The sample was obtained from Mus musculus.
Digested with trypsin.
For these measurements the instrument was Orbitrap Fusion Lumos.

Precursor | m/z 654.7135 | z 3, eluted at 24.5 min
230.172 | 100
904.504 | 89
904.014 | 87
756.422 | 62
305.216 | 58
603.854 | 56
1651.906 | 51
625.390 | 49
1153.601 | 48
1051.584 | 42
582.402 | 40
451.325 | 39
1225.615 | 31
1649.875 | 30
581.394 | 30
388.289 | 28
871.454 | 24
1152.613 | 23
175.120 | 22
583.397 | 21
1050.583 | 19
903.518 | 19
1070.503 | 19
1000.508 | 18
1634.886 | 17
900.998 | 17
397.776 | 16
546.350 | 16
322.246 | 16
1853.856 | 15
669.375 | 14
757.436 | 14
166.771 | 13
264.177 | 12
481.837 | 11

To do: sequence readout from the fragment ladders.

Precursor neutral mass is 1961.119 Da (m/z 654.7135, charge state 3+).

Stepping through the y ions from the C-terminus, beginning from water plus a proton (19.018):
y1 451.325: +432.307 = K(+304.21)
y3 625.390: +174.065 = possibly S + S
y4 756.422: +131.032 = M
y5 871.454: +115.032 = D
y6 1000.508: +129.054 = E
y 1225.615: +225.107 = a gap that could be P + Q
Between the last y ion and the whole peptide (MH+): 736.51 = K(+304.21) with the terminal +304.21

Together the steps give (tmtpro)-K(tmtpro)<gap 225.107>EDM<gap 174.065>K(tmtpro), with each open stretch written as its mass.

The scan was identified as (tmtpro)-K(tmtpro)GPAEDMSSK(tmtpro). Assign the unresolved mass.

225.107: GPA, 225.111 by calculation
174.065: SS, 174.064 by calculation
Total: 1961.107 Da calculated, 1961.119 Da from the precursor.

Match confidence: 0.99
Labelled peaks:
y4	756.422
cleaved tag	305.216
b6^2+	603.854
y3	625.390
y1	451.325
y9	1225.615
y5	871.454
y6	1000.508
b2^2+	397.776
b5^2+	546.350
b7^2+	669.375